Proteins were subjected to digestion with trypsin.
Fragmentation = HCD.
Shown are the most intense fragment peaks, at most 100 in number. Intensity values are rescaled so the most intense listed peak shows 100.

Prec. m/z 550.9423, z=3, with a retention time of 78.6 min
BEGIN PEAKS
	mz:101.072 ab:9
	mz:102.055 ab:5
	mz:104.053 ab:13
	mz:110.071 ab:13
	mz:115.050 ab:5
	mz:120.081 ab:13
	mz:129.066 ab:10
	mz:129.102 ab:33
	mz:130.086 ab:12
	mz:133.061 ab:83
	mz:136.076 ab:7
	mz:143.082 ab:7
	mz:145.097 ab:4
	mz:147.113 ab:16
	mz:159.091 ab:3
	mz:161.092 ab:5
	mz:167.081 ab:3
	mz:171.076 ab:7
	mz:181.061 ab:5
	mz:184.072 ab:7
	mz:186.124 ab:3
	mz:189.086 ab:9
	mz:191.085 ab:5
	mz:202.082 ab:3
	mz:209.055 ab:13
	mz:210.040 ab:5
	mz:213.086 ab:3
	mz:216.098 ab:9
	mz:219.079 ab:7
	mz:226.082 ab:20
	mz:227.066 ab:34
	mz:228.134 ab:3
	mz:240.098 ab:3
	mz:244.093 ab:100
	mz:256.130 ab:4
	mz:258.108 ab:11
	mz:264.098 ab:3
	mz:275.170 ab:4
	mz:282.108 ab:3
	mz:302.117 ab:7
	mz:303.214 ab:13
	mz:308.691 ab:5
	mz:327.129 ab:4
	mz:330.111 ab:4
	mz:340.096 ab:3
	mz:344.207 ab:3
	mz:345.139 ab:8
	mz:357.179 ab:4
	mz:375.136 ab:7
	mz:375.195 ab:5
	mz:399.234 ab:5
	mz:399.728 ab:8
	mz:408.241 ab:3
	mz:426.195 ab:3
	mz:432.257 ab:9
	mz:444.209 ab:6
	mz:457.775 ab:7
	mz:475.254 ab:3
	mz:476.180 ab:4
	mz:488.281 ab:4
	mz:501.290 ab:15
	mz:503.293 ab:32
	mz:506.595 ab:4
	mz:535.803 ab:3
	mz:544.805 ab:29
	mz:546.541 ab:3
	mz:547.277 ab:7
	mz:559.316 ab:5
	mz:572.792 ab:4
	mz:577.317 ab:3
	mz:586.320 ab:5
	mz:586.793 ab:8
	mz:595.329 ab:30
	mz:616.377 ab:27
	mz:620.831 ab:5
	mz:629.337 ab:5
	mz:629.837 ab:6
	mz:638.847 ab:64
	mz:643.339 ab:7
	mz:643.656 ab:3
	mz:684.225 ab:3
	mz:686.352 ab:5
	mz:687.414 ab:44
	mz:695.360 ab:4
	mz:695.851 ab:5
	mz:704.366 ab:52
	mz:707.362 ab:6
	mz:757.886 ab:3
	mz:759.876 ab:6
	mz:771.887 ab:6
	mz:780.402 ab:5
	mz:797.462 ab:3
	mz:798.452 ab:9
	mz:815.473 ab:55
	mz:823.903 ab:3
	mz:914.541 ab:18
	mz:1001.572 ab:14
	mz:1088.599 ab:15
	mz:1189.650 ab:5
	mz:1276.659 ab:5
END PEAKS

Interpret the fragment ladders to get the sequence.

For the precursor at m/z 550.9423 in charge state 3+, the neutral mass is 1649.805 Da.

y ions: C-terminus first, starting mass water plus a proton (19.018):
y1 147.113: +128.095 = K
y2 303.214: +156.101 = R
y3 432.257: +129.043 = E
y4 503.293: +71.036 = A
y5 616.377: +113.084 = L/I
y6 687.414: +71.037 = A
y7 815.473: +128.059 = Q
y8 914.541: +99.068 = V
y9 1001.572: +87.031 = S
y10 1088.599: +87.027 = S
y11 1189.650: +101.051 = T
Last y ion to MH+: 461.16 = unidentified residues

b ladder (N-terminus first), start = proton (1.007):
b2 244.093: +243.086 = a mass that would fit D + Q, or E + N, or G + W
b3 375.136: +131.043 = M

b 375.136 plus y 1189.650 differs from the neutral mass plus two protons by 87.03 = S

Partial sequence: [243.086]MSTSSVQALAERK. Read L as L or I.

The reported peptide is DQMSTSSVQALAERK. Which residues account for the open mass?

243.086 = DQ (calculated 243.086)
Calculated mass 1649.804 Da; observed 1649.805 Da.

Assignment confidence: 0.99
Labelled peaks: 101.072 immonium Q, 102.055 immonium E, 104.053 immonium M, 129.102 y1-H2O, 130.086 y1-NH3, 147.113 y1, 161.092 internal-ST-CO, 171.076 internal-ST-H2O, 189.086 internal-ST, 191.085 internal-MS-CO, 216.098 a2, 219.079 internal-MS, 226.082 b2-H2O, 227.066 b2-NH3, 228.134 internal-VQ, 244.093 b2, 303.214 y2, 308.691 y5++, 344.207 y6++, 375.136 b3, 399.234 y7-H2O++, 399.728 y7-NH3++, 408.241 y7++, 432.257 y3, 457.775 y8++, 501.290 y9++, 503.293 y4, 535.803 y10-H2O++, 544.805 y10++, 586.320 y11-H2O++, 595.329 y11++, 616.377 y5, 629.837 y12-H2O++, 638.847 y12++, 687.414 y6, 695.360 y13-H2O++, 695.851 y13-NH3++, 704.366 y13++, 759.876 y14-NH3++, 797.462 y7-H2O, 798.452 y7-NH3, 815.473 y7, 914.541 y8, 1001.572 y9, 1088.599 y10, 1189.650 y11